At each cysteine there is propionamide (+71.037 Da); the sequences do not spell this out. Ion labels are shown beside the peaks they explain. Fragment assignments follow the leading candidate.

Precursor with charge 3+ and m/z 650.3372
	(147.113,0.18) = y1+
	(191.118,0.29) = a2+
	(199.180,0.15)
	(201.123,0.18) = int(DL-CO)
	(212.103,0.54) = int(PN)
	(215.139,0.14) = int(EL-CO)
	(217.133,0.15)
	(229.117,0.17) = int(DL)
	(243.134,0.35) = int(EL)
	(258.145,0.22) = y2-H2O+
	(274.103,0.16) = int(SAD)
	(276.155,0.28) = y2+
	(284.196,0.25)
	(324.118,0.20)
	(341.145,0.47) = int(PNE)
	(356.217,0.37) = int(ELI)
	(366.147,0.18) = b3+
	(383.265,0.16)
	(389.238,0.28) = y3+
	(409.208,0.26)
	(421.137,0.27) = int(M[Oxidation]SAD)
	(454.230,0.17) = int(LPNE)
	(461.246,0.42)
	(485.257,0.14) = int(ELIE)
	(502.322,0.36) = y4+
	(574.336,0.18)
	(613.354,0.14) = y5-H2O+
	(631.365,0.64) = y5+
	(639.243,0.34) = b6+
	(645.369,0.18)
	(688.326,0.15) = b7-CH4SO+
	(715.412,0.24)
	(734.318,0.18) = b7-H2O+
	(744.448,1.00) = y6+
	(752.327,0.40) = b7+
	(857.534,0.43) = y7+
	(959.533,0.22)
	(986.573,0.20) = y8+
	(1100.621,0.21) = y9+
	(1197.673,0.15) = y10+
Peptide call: AFM[Oxidation]SADLPNELIELLEK
P(correct): 99%
Modified residues: oxidation on M3
Elemental formula: C87H141N19O29S
Calculated mass: 1947.9863 Da
Mass error: +1.8 ppm
Measured neutral mass: 1947.990 Da

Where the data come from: The study isolates and characterises a virophage (PgVV-14T) that co-infects the alga Phaeocystis globosa together with the giant virus PgV-14T. Proteomics was done on purified viral particles, a virophage-only lysate, and infected versus control cells at early, middle and late infection (4, 6 and 8 h). Experimental condition: method: Q Exactive HF. Digest: trypsin. Fragmentation mode: HCD.